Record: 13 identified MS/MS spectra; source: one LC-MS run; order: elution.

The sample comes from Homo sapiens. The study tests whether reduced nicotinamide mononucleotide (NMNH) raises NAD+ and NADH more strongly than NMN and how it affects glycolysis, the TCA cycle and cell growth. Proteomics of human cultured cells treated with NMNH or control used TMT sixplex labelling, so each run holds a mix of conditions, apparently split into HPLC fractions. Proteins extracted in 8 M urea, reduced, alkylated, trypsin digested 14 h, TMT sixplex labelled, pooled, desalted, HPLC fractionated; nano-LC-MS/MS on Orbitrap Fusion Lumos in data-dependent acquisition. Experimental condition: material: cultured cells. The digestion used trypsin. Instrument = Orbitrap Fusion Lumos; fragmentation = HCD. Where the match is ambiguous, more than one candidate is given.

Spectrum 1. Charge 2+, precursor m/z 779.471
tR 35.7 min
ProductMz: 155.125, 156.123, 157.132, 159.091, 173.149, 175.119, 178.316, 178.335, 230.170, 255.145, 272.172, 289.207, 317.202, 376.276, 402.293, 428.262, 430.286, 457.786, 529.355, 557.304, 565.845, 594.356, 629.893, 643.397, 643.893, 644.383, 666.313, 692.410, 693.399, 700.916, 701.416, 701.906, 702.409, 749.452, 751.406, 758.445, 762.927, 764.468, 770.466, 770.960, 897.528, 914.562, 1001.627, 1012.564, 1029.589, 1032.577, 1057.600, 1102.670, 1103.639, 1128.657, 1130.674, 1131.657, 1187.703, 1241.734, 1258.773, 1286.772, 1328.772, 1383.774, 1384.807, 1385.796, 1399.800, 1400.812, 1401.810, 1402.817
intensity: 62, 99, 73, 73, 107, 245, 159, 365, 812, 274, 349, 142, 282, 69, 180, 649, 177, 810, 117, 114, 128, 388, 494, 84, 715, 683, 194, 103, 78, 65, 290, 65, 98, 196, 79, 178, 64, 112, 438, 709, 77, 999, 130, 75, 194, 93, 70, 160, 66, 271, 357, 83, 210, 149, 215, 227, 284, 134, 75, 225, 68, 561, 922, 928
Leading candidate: (tmt)-SIVDK(tmt)EGVPR (near certain, 99%)
Modifications: a TMT 6/10/11-plex tag on the N-terminus and a TMT 6/10/11-plex tag on K5
Cleavages seen: 9 of 9
Peak assignments:
175.119 → y1
272.172 → y2
428.262 → y4
557.304 → y5
914.562 → y6
457.786 → y6(2+)
1029.589 → y7
1128.657 → y8
1241.734 → y9
317.202 → b1
430.286 → b2
529.355 → b3
644.383 → b4
1130.674 → b6
565.845 → b6(2+)
1187.703 → b7
594.356 → b7(2+)
1286.772 → b8
643.893 → b8(2+)
692.410 → b9(2+)
255.145 → y2-17
897.528 → y6-17
1012.564 → y7-17
289.207 → a1
402.293 → a2
1258.773 → a8
770.466 → precursor-18(2+)
770.960 → precursor-17(2+)
643.397 → int. K(tmt)EGV
230.170 → whole tag

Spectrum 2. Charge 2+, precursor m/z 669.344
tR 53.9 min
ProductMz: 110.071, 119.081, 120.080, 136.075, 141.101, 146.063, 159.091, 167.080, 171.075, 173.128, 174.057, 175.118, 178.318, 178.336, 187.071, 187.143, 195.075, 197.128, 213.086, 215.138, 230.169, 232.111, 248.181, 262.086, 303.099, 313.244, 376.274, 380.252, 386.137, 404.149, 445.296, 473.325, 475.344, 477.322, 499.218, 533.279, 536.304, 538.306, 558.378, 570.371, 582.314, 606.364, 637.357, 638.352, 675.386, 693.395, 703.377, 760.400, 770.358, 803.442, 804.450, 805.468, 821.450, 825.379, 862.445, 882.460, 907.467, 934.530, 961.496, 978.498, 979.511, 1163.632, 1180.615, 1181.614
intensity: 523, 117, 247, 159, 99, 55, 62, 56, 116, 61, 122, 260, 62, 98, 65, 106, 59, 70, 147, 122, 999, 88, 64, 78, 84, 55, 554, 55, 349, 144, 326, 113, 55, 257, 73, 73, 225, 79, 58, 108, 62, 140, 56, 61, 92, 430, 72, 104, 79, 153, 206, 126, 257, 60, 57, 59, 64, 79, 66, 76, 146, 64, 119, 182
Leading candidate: (ac)-METLQSETK(tmt) (near certain, 99%)
Modifications: acetylation on the N-terminus and a TMT 6/10/11-plex tag on K9
Cleavages seen: 8 of 8
Peak assignments:
376.274 → y1
477.322 → y2
606.364 → y3
693.395 → y4
821.450 → y5
934.530 → y6
174.057 → b1
303.099 → b2
404.149 → b3
675.386 → y4-18
803.442 → y5-18
386.137 → b3-18
499.218 → b4-18
146.063 → a1
230.169 → whole tag

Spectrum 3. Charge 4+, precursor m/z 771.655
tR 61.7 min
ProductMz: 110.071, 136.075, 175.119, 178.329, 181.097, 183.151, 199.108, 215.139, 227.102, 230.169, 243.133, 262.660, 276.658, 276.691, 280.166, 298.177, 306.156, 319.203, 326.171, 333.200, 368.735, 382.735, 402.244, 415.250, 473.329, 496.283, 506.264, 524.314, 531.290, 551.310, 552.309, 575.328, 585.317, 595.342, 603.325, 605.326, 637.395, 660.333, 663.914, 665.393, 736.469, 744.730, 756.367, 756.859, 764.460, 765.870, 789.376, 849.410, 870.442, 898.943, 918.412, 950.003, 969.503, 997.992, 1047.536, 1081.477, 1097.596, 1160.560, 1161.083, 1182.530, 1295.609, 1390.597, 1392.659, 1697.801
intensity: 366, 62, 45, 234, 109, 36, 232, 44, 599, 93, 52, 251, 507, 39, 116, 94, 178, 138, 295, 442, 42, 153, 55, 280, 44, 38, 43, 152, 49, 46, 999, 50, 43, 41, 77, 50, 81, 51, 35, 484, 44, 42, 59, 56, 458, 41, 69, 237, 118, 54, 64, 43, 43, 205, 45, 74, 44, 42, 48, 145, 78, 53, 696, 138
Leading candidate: (tmt)-ANHLVPEVPTVPAHPLTYEEEEVAGR (near certain, 99%)
Modifications: a TMT 6/10/11-plex tag on the N-terminus
Cleavages seen: 18 of 25
Peak assignments:
175.119 → y1
402.244 → y4
531.290 → y5
660.333 → y6
789.376 → y7
918.412 → y8
1081.477 → y9
1182.530 → y10
1295.609 → y11
1392.659 → y12
1697.801 → y15
849.410 → y15(2+)
898.943 → y16(2+)
997.992 → y18(2+)
1047.536 → y19(2+)
415.250 → b2
552.309 → b3
276.658 → b3(2+)
665.393 → b4
333.200 → b4(2+)
764.460 → b5
382.735 → b5(2+)
756.367 → y13-18(2+)
756.859 → y13-17(2+)
524.314 → a3
637.395 → a4
736.469 → a5
181.097 → int. PT-18
199.108 → int. PT
215.139 → int. LT
227.102 → int. PE
280.166 → int. VPT-18
298.177 → int. VPT
306.156 → int. PAH
326.171 → int. VPE
603.325 → int. PTVPAH
110.071 → imm(H)
136.075 → imm(Y)
230.169 → whole tag

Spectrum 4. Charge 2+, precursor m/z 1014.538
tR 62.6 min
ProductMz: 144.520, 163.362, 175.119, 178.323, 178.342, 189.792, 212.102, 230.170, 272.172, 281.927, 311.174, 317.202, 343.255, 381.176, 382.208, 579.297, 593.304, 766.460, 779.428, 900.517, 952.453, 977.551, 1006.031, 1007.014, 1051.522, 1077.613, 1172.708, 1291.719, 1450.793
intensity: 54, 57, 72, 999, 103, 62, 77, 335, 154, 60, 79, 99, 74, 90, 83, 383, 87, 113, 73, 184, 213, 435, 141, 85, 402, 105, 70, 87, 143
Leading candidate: (tmt)-SFDSASQVPNPAAAAIPR (very likely, 90%)
Modifications: a TMT 6/10/11-plex tag on the N-terminus
Cleavages seen: 8 of 17
Peak assignments:
175.119 → y1
272.172 → y2
766.460 → y8
977.551 → y10
1291.719 → y13
317.202 → b1
579.297 → b3
952.453 → b7
1051.522 → b8
1006.031 → precursor-17(2+)
212.102 → int. PN
382.208 → int. PAAAA
230.170 → whole tag

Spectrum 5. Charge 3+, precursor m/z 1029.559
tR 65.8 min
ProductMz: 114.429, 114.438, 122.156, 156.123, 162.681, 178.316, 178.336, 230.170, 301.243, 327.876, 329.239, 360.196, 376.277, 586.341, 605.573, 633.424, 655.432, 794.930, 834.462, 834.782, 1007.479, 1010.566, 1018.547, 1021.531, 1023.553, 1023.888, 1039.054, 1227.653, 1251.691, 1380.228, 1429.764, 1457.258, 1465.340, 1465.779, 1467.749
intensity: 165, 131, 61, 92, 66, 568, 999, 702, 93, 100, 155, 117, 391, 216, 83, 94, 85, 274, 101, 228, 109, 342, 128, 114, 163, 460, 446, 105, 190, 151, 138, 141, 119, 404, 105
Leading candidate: (tmt)-VAADVK(tmt)EYERENVDTFEASVK(tmt) (very likely, 90%)
Modifications: a TMT 6/10/11-plex tag on the N-terminus, a TMT 6/10/11-plex tag on K6 and a TMT 6/10/11-plex tag on K21
Cleavages seen: 6 of 20
Peak assignments:
376.277 → y1
633.424 → y4
1010.566 → y7
1467.749 → y11
329.239 → b1
586.341 → b4
1039.054 → b14(2+)
1227.653 → b17(2+)
301.243 → a1
1023.553 → precursor-18(3+)
1023.888 → precursor-17(3+)
230.170 → whole tag

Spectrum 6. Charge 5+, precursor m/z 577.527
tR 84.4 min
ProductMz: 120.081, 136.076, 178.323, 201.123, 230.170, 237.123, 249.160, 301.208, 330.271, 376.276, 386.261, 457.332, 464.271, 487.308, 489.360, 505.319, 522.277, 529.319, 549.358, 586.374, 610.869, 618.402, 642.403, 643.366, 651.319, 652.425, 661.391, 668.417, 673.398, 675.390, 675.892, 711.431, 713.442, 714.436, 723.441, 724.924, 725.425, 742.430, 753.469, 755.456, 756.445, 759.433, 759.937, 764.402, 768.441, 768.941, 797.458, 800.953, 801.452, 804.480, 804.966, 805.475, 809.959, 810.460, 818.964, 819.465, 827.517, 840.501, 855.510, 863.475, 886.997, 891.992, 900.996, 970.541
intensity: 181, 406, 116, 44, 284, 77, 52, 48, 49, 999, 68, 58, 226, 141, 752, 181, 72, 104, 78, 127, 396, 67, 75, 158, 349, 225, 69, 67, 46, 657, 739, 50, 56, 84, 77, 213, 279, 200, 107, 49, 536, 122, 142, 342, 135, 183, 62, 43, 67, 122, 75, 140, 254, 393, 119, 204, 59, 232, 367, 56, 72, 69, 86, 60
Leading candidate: (tmt)-LNEGVVEFASYGDLK(tmt)NAIEK(tmt) (very likely, 90%)
Modifications: a TMT 6/10/11-plex tag on the N-terminus, a TMT 6/10/11-plex tag on K15 and a TMT 6/10/11-plex tag on K20
Cleavages seen: 8 of 19
Peak assignments:
376.276 → y1
505.319 → y2
618.402 → y3
723.441 → y9(2+)
804.966 → y10(2+)
643.366 → b4
742.430 → b5
970.541 → b7
487.308 → y2-18
714.436 → y9-18(2+)
586.374 → int. DLK(tmt)
120.081 → imm(F)
136.076 → imm(Y)
230.170 → whole tag

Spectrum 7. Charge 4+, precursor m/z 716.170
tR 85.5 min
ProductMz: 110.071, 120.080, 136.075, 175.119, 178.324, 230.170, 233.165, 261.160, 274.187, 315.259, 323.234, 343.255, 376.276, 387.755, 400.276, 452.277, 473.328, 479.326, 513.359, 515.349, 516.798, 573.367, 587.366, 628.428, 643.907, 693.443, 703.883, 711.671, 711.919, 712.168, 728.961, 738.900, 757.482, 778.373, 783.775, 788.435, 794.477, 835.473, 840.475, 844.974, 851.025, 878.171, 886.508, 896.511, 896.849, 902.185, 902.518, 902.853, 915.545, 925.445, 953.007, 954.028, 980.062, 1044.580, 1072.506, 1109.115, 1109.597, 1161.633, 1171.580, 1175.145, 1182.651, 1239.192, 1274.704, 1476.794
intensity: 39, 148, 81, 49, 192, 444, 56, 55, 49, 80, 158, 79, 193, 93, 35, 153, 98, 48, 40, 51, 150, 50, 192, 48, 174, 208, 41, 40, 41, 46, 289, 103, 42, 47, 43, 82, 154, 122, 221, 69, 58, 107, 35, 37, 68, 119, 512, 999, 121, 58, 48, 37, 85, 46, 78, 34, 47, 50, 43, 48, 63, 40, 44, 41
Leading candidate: (tmt)-IGISK(tmt)SELVAMLEEEELRK(tmt) (near certain, 99%)
Modifications: a TMT 6/10/11-plex tag on the N-terminus, a TMT 6/10/11-plex tag on K5 and a TMT 6/10/11-plex tag on K19
Cleavages seen: 15 of 18
Peak assignments:
376.276 → y1
323.234 → y3(2+)
387.755 → y4(2+)
452.277 → y5(2+)
516.798 → y6(2+)
1161.633 → y7
1274.704 → y8
1476.794 → y10
738.900 → y10(2+)
788.435 → y11(2+)
844.974 → y12(2+)
953.007 → y14(2+)
783.775 → y16(3+)
840.475 → y18(3+)
343.255 → b1
400.276 → b2
513.359 → b3
479.326 → b5(2+)
587.366 → b7(2+)
643.907 → b8(2+)
693.443 → b9(2+)
728.961 → b10(2+)
794.477 → b11(2+)
851.025 → b12(2+)
915.545 → b13(2+)
980.062 → b14(2+)
1044.580 → b15(2+)
1109.115 → b16(2+)
515.349 → y2-17
628.428 → y3-17
757.482 → y4-17
315.259 → a1
711.671 → precursor-18(4+)
711.919 → precursor-17(4+)
230.170 → whole tag
712.168 → precursor-17(4+) iso1

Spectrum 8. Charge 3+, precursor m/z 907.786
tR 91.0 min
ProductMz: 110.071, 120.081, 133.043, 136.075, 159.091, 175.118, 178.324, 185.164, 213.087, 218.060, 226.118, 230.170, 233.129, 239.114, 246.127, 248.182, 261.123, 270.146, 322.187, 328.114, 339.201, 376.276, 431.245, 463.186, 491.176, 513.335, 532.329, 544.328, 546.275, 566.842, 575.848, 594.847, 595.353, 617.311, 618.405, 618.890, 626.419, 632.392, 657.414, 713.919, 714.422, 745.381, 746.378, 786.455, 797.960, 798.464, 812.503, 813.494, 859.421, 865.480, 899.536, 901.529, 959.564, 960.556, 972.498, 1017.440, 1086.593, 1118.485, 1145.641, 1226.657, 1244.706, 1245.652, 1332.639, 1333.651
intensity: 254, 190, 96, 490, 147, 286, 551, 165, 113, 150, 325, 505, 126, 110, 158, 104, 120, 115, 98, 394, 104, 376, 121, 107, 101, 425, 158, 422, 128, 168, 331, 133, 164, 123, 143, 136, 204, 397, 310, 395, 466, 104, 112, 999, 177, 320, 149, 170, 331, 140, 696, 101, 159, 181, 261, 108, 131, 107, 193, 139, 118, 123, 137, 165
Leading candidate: (tmt)-NSLIELPDDYSC(cam)LLNQASHFR (near certain, 99%)
Modifications: a TMT 6/10/11-plex tag on the N-terminus and carbamidomethylation on C12
Cleavages seen: 14 of 20
Peak assignments:
175.118 → y1
322.187 → y2
546.275 → y4
617.311 → y5
745.381 → y6
859.421 → y7
972.498 → y8
1332.639 → y11
431.245 → b2
544.328 → b3
657.414 → b4
786.455 → b5
899.536 → b6
1226.657 → b9
328.114 → int. PDD
491.176 → int. PDDY
110.071 → imm(H)
120.081 → imm(F)
133.043 → imm(C(cam))
136.075 → imm(Y)
230.170 → whole tag
1333.651 → y11 iso1

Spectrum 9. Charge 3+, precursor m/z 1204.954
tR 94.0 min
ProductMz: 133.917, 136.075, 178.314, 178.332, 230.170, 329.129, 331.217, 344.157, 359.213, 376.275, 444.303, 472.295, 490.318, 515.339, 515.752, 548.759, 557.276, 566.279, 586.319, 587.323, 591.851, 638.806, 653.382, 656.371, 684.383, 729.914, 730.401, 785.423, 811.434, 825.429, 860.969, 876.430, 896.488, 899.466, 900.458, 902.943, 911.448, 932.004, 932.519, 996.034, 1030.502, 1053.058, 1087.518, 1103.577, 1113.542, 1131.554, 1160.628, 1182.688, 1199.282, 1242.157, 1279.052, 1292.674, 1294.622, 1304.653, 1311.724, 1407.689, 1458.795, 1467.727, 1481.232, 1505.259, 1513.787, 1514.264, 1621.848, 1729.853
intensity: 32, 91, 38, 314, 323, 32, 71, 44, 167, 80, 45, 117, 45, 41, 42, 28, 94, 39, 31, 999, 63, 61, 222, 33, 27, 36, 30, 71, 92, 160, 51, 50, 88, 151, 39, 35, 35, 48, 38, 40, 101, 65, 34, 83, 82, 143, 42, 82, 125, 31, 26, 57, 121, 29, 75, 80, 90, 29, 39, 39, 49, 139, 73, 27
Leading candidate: (tmt)-ELDPTNMTYITNQAAVYFEK(tmt)GDYNK(tmt) (near certain, 99%)
Modifications: a TMT 6/10/11-plex tag on the N-terminus, a TMT 6/10/11-plex tag on K20 and a TMT 6/10/11-plex tag on K25
Cleavages seen: 23 of 24
Peak assignments:
376.275 → y1
490.318 → y2
653.382 → y3
825.429 → y5
1182.688 → y6
591.851 → y6(2+)
1311.724 → y7
656.371 → y7(2+)
1458.795 → y8
1621.848 → y9
811.434 → y9(2+)
860.969 → y10(2+)
896.488 → y11(2+)
932.004 → y12(2+)
996.034 → y13(2+)
1053.058 → y14(2+)
1103.577 → y15(2+)
359.213 → b1
472.295 → b2
587.323 → b3
684.383 → b4
785.423 → b5
899.466 → b6
1030.502 → b7
1131.554 → b8
1294.622 → b9
1407.689 → b10
1505.259 → y22-17(2+)
1113.542 → b8-18
331.217 → a1
444.303 → a2
1199.282 → precursor-17(3+)
344.157 → int. TNQ
136.075 → imm(Y)
230.170 → whole tag

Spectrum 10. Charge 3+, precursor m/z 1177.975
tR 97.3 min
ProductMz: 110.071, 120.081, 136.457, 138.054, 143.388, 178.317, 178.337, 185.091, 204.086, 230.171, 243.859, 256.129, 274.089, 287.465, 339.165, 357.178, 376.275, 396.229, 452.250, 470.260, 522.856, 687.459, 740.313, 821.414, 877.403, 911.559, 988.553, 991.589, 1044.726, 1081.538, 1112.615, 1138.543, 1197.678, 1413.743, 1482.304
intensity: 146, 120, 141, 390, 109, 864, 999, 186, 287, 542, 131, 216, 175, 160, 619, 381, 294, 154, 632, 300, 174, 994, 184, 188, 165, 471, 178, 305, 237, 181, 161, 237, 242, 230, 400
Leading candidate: (ac)-AAATIVHDTSEAVELC(cam)PAYGLYLK(tmt)PITK(tmt) (very likely, 90%)
Modifications: acetylation on the N-terminus, carbamidomethylation on C16, a TMT 6/10/11-plex tag on K24 and a TMT 6/10/11-plex tag on K28
Cleavages seen: 12 of 27
Peak assignments:
376.275 → y1
687.459 → y4
1044.726 → y5
522.856 → y5(2+)
911.559 → y12(2+)
991.589 → y13(2+)
1197.678 → y17(2+)
1482.304 → y22(2+)
185.091 → b2
256.129 → b3
357.178 → b4
470.260 → b5
821.414 → b8
1138.543 → b11
339.165 → b4-18
452.250 → b5-18
110.071 → imm(H)
230.171 → whole tag

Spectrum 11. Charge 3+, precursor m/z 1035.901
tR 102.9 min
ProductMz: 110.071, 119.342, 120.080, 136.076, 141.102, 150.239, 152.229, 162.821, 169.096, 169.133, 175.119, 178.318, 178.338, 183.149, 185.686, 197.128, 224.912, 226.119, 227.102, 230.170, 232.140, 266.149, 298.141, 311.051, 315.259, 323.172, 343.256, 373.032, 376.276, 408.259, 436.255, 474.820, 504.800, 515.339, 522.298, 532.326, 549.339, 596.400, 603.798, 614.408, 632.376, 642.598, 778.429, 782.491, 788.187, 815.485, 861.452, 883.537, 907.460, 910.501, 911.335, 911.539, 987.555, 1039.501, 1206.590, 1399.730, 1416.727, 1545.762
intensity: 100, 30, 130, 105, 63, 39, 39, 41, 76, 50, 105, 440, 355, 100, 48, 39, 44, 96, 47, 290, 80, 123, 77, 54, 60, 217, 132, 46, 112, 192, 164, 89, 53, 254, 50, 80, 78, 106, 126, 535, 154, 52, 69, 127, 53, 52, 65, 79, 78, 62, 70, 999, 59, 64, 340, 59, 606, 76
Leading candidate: (tmt)-LATVPAEPPAGLLTEPLPAMEQQTVFR (very likely, 90%)
Modifications: a TMT 6/10/11-plex tag on the N-terminus
Cleavages seen: 12 of 26
Peak assignments:
175.119 → y1
522.298 → y4
778.429 → y6
907.460 → y7
1206.590 → y10
603.798 → y10(2+)
1416.727 → y12
1545.762 → y13
343.256 → b1
515.339 → b3
614.408 → b4
782.491 → b6
911.539 → b7
596.400 → b4-18
315.259 → a1
141.102 → int. PA-28
169.096 → int. PA
169.133 → int. VP-28
197.128 → int. VP
226.119 → int. PAG
227.102 → int. EP
266.149 → int. PPA
298.141 → int. PAE
323.172 → int. PPAG
436.255 → int. PPAGL
549.339 → int. PPAGLL
120.080 → imm(F)
230.170 → whole tag

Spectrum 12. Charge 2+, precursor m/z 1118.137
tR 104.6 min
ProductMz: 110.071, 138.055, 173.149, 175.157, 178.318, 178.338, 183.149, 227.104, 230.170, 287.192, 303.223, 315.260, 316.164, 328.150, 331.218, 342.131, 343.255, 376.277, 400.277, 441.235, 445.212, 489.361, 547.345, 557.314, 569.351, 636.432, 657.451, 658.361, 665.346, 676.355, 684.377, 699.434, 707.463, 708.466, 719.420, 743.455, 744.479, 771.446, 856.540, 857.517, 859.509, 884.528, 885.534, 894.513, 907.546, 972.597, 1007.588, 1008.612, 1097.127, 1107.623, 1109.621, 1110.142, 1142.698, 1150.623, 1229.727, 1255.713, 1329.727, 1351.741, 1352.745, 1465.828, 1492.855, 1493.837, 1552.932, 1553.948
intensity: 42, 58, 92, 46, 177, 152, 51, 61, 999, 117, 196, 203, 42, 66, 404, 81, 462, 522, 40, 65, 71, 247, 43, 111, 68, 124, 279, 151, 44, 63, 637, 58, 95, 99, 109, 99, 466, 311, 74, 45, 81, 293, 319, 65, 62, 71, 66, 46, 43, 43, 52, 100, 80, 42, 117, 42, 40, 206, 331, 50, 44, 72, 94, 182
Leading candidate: (tmt)-TPETLLPFAEAEAFLK(tmt) (near certain, 99%)
Modifications: a TMT 6/10/11-plex tag on the N-terminus and a TMT 6/10/11-plex tag on K16
Cleavages seen: 11 of 15
Peak assignments:
376.277 → y1
489.361 → y2
636.432 → y3
707.463 → y4
907.546 → y6
1107.623 → y8
1351.741 → y10
331.218 → b1
557.314 → b3
658.361 → b4
771.446 → b5
884.528 → b6
303.223 → a1
400.277 → a2
743.455 → a5
856.540 → a6
1109.621 → precursor-17(2+)
316.164 → int. PFA
328.150 → int. PET
441.235 → int. PETL
445.212 → int. PFAE
230.170 → whole tag
885.534 → b6 iso1
1352.745 → y10 iso1

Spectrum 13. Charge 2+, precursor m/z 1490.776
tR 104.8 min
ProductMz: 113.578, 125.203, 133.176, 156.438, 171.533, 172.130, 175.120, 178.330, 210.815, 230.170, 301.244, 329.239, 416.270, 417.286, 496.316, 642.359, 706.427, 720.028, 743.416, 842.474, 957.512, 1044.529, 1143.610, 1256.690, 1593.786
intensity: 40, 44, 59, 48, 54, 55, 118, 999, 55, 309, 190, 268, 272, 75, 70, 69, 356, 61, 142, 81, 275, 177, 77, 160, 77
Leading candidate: (tmt)-VSPETVDSVIMGNVLQSSSDAIYLAR (very likely, 90%)
Modifications: a TMT 6/10/11-plex tag on the N-terminus
Cleavages seen: 11 of 25
Peak assignments:
175.120 → y1
706.427 → y6
329.239 → b1
416.270 → b2
642.359 → b4
743.416 → b5
842.474 → b6
957.512 → b7
1044.529 → b8
1143.610 → b9
1256.690 → b10
301.244 → a1
230.170 → whole tag